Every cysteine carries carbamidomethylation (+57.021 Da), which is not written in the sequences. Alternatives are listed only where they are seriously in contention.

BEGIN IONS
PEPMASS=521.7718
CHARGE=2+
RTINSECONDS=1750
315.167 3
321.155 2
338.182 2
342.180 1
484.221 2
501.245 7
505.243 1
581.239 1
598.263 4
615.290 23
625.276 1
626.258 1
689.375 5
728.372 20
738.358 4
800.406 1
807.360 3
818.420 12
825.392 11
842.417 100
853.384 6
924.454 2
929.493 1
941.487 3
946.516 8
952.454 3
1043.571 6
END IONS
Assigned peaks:
m/z 338.182: y2 +YR
m/z 501.245: y3 +Y
m/z 615.290: y4 +N
m/z 728.372: y5 +L
m/z 842.417: y6 +N
m/z 941.487: y7 +V
m/z 315.167: b3 +TVN
m/z 321.155: y2-17
m/z 484.221: y3-17
m/z 598.263: y4-17
m/z 825.392: y6-17
m/z 924.454: y7-17
m/z 342.180: int NLN
m/z 505.243: int NLNY
What it could be: {"TVNLNYYR": "99%"}
Modified residues: none
Chemical formula: C47H71N13O14
Theoretical neutral mass: 1041.5243 Da
Matched intensity: 77%
Backbone bonds with an ion: 6 of 7
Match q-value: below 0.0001
Measured neutral mass: 1041.529 Da

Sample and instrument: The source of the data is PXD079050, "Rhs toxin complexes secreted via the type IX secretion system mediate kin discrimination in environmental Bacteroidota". organism=Chryseobacterium nematophagum. The study asks how Rhs toxin complexes (RtnA, RtnB, RtnC) of Chryseobacterium nematophagum are secreted and whether secretion depends on the type IX secretion system. Culture supernatant proteins (secretomes) from wild type and a T9SS mutant were compared by label-free proteomics, three replicates each. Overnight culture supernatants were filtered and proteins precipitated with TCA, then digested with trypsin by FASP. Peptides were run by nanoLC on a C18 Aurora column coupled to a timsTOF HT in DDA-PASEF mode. Sample details: material: culture supernatant (secreted proteins); genotype: wild type; time: overnight culture; extract: TCA precipitation. The digesting enzyme was trypsin. Instrument | timsTOF HT.